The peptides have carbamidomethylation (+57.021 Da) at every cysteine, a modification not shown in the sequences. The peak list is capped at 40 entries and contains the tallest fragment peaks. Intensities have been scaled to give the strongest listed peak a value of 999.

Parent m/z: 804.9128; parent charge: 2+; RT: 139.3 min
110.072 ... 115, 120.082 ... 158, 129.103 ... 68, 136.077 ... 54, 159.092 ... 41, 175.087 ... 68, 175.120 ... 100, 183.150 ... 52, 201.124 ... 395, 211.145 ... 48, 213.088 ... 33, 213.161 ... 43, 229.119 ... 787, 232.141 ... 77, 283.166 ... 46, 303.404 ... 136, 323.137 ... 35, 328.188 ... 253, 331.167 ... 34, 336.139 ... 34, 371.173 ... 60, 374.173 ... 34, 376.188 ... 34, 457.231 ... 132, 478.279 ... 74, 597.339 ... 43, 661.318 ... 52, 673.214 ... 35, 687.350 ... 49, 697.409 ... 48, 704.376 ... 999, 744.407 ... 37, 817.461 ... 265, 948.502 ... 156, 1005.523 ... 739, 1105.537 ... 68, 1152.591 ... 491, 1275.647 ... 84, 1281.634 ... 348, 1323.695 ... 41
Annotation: 120.082: imm. F; 175.120: y1; 183.150: IP-CO internal; 201.124: a2; 211.145: IP internal; 213.161: LV internal; 229.119: b2; 232.141: y2; 328.188: b3; 336.139: FGM internal; 374.173: PEF internal; 376.188: VEF internal; 457.231: b4; 478.279: y4; 661.318: b6; 687.350: y6-NH3; 704.376: y6; 817.461: y7; 948.502: y8; 1005.523: y9; 1152.591: y10; 1281.634: y11
Top candidate: DLVEFGMIPEFVGR (confidence 99%)
Mods: none
Chemical formula: C74H113N17O21S
Calculated mass: 1607.8018 Da
Mass error: +5.8 ppm
Share of listed intensity explained: 84%
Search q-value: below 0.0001
Source protein: Caseinolytic protease chaperone subunit, isoform C (ClpX, A0A0B4LID7)
Protein positions: 521-534
Protein's organism: Drosophila melanogaster

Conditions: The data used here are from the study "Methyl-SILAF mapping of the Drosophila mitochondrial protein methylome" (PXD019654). The sample originates from Drosophila melanogaster. The protein sample was treated with trypsin for digestion. MS/MS fragmentation: HCD.